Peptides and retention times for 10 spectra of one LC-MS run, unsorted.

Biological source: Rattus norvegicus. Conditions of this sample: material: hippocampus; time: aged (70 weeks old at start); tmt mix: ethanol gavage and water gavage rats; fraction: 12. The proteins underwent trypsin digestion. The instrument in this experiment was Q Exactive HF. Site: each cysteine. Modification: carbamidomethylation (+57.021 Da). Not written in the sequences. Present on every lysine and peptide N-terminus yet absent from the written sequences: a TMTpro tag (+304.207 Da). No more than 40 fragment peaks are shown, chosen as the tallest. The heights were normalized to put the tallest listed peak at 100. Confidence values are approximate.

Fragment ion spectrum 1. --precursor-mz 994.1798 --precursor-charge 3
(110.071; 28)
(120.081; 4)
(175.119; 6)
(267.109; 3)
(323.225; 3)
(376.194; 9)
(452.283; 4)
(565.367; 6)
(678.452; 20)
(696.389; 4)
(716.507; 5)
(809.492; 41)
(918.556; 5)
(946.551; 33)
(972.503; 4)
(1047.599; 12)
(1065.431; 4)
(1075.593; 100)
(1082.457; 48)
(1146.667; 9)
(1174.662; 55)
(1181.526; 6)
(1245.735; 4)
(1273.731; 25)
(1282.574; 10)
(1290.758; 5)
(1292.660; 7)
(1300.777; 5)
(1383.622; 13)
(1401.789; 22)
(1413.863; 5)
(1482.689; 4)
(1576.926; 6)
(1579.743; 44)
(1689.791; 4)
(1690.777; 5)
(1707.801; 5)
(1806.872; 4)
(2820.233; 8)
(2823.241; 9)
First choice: FILMHEVVQPVTTVPSFMEDNSR
P(correct): 99%
Fragment matches: H immonium = 110.071; F immonium = 120.081; y1 = 175.119; internal HE = 267.109; y3 = 376.194; b1 = 452.283; b2 = 565.367; b3 = 678.452; b4 = 809.492; a5 = 918.556; b5 = 946.551; a6 = 1047.599; y9-NH3 = 1065.431; b6 = 1075.593; y9 = 1082.457; a7 = 1146.667; b7 = 1174.662; y10 = 1181.526; a8 = 1245.735; b8 = 1273.731; y11 = 1282.574; y12 = 1383.622; b9 = 1401.789; y13 = 1482.689; y14 = 1579.743; y15-H2O = 1689.791; y15-NH3 = 1690.777; y15 = 1707.801; y16 = 1806.872
Elution time: 91.7 minutes

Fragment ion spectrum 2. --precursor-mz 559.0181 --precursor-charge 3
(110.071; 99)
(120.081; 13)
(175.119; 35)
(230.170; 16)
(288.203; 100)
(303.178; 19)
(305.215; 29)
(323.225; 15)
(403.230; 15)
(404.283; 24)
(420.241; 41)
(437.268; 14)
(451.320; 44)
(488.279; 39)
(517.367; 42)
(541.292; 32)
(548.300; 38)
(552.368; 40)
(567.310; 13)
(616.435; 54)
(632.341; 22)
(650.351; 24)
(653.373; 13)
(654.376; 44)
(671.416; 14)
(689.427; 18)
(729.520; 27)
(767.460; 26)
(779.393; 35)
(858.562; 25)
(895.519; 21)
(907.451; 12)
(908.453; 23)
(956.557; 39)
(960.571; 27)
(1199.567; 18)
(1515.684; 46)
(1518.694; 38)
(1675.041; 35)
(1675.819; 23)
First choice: VLVLEQHTK
P(correct): 99%
Fragment matches: H immonium = 110.071; cleaved tag = 305.215; b1 = 404.283; y1 = 451.320; b2 = 517.367; y2 = 552.368; b3 = 616.435; y3-H2O = 671.416; y3 = 689.427; b4 = 729.520; b5 = 858.562; precursor = 1675.041
Elution time: 51.6 minutes

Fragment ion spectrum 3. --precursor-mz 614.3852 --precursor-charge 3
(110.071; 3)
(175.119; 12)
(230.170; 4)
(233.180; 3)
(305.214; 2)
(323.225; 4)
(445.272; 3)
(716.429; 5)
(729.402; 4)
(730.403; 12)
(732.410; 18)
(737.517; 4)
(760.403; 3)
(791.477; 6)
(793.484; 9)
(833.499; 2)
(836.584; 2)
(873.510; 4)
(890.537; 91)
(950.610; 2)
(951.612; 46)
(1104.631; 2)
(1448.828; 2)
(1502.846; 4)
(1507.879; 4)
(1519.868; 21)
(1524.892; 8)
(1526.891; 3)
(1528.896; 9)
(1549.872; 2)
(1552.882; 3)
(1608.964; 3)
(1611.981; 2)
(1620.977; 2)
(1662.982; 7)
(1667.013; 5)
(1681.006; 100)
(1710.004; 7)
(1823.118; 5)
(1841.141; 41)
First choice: KVDPAKDR
P(correct): 99%
Fragment matches: y1 = 175.119; cleaved tag = 305.214; internal DPAK = 716.429; b1 = 737.517; y4 = 793.484; b2 = 836.584; y5-NH3 = 873.510; y5 = 890.537; b3 = 951.612; y7 = 1104.631; precursor = 1841.141
Elution time: 28.5 minutes

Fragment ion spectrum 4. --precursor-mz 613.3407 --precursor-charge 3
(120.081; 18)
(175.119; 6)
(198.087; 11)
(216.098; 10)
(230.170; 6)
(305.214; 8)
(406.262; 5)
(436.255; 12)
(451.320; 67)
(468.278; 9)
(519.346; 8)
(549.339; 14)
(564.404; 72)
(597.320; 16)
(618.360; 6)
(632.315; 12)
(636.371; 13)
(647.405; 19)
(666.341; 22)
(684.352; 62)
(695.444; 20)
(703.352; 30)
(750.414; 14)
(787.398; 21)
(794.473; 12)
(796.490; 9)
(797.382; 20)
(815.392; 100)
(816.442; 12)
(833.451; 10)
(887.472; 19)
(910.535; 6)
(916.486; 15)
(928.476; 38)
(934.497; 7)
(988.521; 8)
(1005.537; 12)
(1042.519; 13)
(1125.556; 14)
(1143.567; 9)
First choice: YESMINTMLK
P(correct): 99%
Fragment matches: internal NT-H2O = 198.087; internal NT = 216.098; cleaved tag = 305.214; y1 = 451.320; b1 = 468.278; y2 = 564.404; b2 = 597.320; b3-H2O = 666.341; b3 = 684.352; y3 = 695.444; a4 = 787.398; y4 = 796.490; b4-H2O = 797.382; b4 = 815.392; y5 = 910.535; b5 = 928.476; b6 = 1042.519; b7-H2O = 1125.556; b7 = 1143.567
Elution time: 82.3 minutes

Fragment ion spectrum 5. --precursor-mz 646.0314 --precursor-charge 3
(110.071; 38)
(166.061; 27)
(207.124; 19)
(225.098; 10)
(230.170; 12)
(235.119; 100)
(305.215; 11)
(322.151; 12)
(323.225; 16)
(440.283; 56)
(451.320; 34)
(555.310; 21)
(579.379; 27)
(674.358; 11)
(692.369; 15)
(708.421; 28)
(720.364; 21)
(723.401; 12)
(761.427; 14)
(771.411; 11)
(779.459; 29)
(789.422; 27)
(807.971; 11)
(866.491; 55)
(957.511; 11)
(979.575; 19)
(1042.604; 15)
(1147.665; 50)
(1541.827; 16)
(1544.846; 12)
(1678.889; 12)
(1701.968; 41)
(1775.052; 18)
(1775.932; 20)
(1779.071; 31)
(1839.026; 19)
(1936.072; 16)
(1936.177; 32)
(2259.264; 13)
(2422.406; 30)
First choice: PHSYPALSAEQK
P(correct): 99%
Fragment matches: H immonium = 110.071; cleaved tag = 305.215; y1 = 451.320; y2 = 579.379; y3 = 708.421; a4 = 761.427; b4-H2O = 771.411; y4 = 779.459; b4 = 789.422; y5 = 866.491; b6 = 957.511; y6 = 979.575; y8 = 1147.665; precursor = 1936.072
Elution time: 33.0 minutes

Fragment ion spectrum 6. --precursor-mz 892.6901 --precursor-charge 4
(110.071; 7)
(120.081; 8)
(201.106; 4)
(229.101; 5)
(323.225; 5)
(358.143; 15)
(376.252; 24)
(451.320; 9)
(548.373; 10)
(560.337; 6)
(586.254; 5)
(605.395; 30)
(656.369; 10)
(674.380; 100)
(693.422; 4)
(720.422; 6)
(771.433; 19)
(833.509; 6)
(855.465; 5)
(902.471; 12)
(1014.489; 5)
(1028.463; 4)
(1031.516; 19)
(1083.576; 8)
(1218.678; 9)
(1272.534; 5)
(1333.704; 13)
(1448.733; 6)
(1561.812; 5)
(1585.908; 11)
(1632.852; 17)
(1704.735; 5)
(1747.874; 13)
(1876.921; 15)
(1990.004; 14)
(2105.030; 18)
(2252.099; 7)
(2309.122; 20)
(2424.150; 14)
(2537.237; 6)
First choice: APSNPMELDGFDLEDALDDRNDLDGPK
P(correct): 99%
Fragment matches: F immonium = 120.081; internal PM-CO = 201.106; internal PM = 229.101; internal PME = 358.143; b1 = 376.252; y1 = 451.320; y2 = 548.373; b3 = 560.337; internal PMELD = 586.254; y3 = 605.395; b4-H2O = 656.369; b4 = 674.380; y4 = 720.422; b5 = 771.433; y5 = 833.509; b6 = 902.471; b7-NH3 = 1014.489; b7 = 1031.516; y8 = 1218.678; y9 = 1333.704; y10 = 1448.733; y11 = 1561.812; y12 = 1632.852; y13 = 1747.874; y14 = 1876.921; y15 = 1990.004; y16 = 2105.030; y17 = 2252.099; y18 = 2309.122; y19 = 2424.150; y20 = 2537.237
Elution time: 91.4 minutes

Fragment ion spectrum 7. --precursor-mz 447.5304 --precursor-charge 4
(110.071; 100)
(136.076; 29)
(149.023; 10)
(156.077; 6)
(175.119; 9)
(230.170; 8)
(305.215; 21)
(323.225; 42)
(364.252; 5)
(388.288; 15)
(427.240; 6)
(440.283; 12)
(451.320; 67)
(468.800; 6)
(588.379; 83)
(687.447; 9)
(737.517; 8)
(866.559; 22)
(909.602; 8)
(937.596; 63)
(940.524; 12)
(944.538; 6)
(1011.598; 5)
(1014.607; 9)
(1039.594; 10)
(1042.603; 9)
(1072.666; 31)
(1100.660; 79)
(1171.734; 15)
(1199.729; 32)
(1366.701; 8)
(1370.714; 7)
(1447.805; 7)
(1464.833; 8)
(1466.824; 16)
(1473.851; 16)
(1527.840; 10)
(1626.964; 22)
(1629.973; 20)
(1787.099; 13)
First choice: KEAYVHK
P(correct): 99%
Fragment matches: H immonium = 110.071; Y immonium = 136.076; cleaved tag = 305.215; y1 = 451.320; y2 = 588.379; y3 = 687.447; b1 = 737.517; b2 = 866.559; a3 = 909.602; b3 = 937.596; a4 = 1072.666; b4 = 1100.660; a5 = 1171.734; b5 = 1199.729; precursor = 1787.099
Elution time: 31.9 minutes

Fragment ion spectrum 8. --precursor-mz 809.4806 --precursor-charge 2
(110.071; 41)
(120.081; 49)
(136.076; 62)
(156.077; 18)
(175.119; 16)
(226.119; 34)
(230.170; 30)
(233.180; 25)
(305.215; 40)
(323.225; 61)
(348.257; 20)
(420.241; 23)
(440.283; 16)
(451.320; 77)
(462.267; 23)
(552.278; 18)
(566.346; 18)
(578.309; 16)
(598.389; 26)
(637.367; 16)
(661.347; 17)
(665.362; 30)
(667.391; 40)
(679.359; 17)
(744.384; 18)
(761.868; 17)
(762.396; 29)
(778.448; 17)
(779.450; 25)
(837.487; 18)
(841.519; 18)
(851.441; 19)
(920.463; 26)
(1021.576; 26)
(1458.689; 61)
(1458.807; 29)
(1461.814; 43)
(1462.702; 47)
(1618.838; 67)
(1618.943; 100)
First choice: SCIILEFK
P(correct): 99%
Fragment matches: F immonium = 120.081; cleaved tag = 305.215; y1 = 451.320; b2 = 552.278; y2 = 598.389; a3 = 637.367; b3 = 665.362; b4 = 778.448
Elution time: 81.8 minutes

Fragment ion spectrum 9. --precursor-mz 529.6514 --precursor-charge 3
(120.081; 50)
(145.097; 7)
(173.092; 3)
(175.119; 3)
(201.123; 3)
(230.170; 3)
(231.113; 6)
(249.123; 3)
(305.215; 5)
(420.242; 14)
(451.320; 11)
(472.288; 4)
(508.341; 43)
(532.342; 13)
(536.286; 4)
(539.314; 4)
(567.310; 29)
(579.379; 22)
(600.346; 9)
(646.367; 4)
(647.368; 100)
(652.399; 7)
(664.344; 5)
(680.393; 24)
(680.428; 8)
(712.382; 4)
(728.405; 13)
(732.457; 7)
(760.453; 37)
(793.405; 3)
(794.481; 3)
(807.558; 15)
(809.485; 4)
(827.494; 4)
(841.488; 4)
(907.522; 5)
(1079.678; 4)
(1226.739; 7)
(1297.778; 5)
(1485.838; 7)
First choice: VQDIFTAGK
P(correct): 99%
Fragment matches: F immonium = 120.081; internal TA-CO = 145.097; internal TA = 173.092; internal FT-H2O = 231.113; internal FT = 249.123; cleaved tag = 305.215; y1 = 451.320; y2 = 508.341; b2 = 532.342; y3 = 579.379; b3 = 647.368; y4 = 680.428; a4 = 732.457; b4 = 760.453; y5-H2O = 809.485; y5 = 827.494; b5 = 907.522
Elution time: 72.2 minutes

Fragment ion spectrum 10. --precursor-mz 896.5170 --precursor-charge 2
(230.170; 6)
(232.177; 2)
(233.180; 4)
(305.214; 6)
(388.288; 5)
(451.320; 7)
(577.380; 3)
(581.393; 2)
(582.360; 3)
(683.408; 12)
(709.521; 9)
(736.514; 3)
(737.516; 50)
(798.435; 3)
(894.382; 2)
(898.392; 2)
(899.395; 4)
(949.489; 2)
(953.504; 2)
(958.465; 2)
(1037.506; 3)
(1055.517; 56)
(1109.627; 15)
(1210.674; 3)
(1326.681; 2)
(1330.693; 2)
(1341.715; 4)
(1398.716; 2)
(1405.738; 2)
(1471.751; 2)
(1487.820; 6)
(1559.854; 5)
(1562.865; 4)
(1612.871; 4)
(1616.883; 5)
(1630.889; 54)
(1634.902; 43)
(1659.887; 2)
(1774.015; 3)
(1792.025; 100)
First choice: KPCDTMK
P(correct): 99%
Fragment matches: cleaved tag = 305.214; y1 = 451.320; y2 = 582.360; y3 = 683.408; a1 = 709.521; b1 = 737.516; y4 = 798.435; y5 = 958.465; y6-H2O = 1037.506; y6 = 1055.517; b4 = 1109.627; b5 = 1210.674; b6 = 1341.715; precursor = 1792.025
Elution time: 34.9 minutes